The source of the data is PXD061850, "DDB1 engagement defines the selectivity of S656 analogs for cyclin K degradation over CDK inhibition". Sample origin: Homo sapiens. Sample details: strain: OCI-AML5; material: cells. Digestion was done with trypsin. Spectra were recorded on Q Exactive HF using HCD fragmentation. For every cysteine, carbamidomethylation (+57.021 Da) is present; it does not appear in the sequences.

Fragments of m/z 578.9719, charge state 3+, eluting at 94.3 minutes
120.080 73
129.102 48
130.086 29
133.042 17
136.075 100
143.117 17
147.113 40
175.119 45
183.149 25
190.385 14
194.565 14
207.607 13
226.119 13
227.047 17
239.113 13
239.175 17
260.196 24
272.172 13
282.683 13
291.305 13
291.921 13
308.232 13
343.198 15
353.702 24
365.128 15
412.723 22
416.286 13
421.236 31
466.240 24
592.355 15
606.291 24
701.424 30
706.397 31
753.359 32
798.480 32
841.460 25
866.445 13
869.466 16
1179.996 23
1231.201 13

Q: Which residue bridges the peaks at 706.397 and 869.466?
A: Observed 163.069, residue mass 163.063, matched to tyrosine (Y).

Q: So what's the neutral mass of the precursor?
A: Take the m/z, subtract 1.00728, multiply what remains by 3, and you get 1733.894 Da.

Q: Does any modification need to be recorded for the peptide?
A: No modification to report.

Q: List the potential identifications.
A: PLRPQNYLFGCELK [99%]

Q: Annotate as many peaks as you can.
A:
| m/z | ion |
|---|---|
| 120.080 | immonium F |
| 129.102 | y1-H2O |
| 130.086 | y1-NH3 |
| 133.042 | immonium C(cam) |
| 136.075 | immonium Y |
| 147.113 | y1 |
| 175.119 | b3-H2O^2 |
| 183.149 | a2 |
| 226.119 | internal-PQ |
| 260.196 | y2 |
| 353.702 | b6^2 |
| 365.128 | internal-FGC |
| 592.355 | b5 |
| 606.291 | y5 |
| 706.397 | b6 |
| 753.359 | y6 |
| 866.445 | y7 |
| 869.466 | b7 |

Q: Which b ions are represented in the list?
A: b5, b6 and b7.